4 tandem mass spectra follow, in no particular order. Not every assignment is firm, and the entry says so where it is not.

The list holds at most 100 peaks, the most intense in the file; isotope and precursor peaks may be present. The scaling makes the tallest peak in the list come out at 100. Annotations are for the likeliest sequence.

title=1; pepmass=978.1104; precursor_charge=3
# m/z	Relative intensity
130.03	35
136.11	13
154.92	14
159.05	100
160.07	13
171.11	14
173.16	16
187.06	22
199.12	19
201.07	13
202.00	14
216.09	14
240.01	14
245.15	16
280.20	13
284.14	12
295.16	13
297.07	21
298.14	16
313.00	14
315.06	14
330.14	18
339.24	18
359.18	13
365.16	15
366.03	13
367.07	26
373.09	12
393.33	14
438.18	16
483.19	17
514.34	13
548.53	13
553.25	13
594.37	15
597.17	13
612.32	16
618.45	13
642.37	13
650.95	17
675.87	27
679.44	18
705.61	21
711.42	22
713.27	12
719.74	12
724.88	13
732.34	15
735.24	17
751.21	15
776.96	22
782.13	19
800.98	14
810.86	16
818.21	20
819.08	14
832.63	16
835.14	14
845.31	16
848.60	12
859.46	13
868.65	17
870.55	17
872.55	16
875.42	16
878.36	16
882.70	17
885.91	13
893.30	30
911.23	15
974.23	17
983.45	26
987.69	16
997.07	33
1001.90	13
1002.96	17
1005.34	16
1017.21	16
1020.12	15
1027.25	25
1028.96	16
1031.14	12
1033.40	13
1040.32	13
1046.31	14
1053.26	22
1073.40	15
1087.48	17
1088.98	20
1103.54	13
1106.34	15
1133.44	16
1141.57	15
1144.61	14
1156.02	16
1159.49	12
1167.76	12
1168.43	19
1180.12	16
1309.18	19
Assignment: not identified

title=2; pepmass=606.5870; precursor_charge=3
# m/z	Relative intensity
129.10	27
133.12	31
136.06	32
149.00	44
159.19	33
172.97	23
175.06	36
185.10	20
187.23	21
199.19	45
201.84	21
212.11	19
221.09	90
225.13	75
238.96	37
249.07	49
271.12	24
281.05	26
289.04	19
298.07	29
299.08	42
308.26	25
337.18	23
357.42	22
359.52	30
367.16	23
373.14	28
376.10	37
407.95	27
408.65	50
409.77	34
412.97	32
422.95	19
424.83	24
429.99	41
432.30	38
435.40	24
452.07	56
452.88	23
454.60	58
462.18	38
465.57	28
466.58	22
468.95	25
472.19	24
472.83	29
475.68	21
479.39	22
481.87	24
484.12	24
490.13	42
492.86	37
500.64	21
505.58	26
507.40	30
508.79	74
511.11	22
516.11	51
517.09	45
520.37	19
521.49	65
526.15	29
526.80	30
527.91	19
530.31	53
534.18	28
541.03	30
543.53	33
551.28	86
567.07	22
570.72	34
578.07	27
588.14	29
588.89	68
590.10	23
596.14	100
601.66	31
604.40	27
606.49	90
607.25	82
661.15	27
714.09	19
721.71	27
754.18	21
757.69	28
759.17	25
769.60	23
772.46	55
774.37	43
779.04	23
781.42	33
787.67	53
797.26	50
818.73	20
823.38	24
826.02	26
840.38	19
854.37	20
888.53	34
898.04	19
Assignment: unknown

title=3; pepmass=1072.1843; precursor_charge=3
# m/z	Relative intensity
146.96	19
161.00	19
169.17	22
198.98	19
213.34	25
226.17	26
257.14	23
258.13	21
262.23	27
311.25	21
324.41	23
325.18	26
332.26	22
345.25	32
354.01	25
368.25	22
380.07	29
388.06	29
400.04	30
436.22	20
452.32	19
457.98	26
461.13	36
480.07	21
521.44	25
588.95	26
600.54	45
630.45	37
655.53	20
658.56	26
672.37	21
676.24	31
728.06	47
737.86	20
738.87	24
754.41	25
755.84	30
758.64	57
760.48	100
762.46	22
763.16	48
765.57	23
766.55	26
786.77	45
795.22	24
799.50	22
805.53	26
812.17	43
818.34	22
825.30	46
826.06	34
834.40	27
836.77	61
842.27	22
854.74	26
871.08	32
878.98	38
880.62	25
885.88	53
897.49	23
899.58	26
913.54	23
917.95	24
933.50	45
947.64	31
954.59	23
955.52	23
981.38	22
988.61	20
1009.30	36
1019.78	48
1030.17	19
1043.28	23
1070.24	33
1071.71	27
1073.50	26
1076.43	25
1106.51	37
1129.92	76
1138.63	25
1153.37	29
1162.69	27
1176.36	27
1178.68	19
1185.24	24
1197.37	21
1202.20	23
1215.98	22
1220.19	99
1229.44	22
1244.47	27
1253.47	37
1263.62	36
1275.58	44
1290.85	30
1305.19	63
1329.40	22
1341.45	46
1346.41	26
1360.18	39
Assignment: no peptide assigned

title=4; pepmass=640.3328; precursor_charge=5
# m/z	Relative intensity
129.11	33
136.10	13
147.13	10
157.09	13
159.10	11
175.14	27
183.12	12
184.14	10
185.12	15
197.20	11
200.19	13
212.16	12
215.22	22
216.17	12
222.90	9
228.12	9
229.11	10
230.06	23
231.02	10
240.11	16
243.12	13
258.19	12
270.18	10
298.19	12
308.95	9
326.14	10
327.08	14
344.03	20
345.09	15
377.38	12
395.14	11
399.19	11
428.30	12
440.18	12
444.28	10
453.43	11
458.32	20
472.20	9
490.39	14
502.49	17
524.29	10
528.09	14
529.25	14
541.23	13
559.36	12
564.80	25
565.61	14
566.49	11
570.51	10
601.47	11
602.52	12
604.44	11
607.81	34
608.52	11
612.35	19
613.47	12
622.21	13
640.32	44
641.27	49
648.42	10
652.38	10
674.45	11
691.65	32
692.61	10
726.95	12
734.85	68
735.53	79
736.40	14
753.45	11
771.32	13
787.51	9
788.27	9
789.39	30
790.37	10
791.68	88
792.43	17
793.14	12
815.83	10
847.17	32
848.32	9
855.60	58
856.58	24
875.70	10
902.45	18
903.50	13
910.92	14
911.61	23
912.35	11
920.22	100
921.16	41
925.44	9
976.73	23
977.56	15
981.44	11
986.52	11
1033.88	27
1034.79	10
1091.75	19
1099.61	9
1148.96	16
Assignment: no peptide assigned

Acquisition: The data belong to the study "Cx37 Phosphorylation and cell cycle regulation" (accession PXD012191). This one is from Mus musculus. Which instrument? Orbitrap Fusion Lumos. MS2 resolution: low (0.5 m/z tolerance).